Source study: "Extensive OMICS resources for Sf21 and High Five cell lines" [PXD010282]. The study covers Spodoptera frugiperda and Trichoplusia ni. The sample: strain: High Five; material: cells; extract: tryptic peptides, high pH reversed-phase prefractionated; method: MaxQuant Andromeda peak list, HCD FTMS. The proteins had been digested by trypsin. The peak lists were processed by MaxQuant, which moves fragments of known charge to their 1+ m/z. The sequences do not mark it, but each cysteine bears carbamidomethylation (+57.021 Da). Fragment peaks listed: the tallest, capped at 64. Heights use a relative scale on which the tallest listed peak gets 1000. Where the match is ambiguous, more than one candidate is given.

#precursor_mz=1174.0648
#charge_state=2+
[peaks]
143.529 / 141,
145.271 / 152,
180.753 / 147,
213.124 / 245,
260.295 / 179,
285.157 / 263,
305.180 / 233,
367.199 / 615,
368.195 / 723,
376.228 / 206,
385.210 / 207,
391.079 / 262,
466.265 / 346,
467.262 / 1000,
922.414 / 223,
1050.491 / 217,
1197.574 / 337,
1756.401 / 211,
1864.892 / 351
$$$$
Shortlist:
1. (+42.01)-GLATVIESEAHFQTEMANAGTK, probability 0.90
Modifications: acetylation on the N-terminus; Molecular formula: C100H159N27O36S; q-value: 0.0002; Organism: Trichoplusia ni; Measured neutral mass: 2346.115 Da
Annotation: 367.199: b4-H2O, 466.265: b5-H2O, 1197.574: y11, 213.124: b2, 305.180: y3, 922.414: y9, 1050.491: y10, 385.210: b4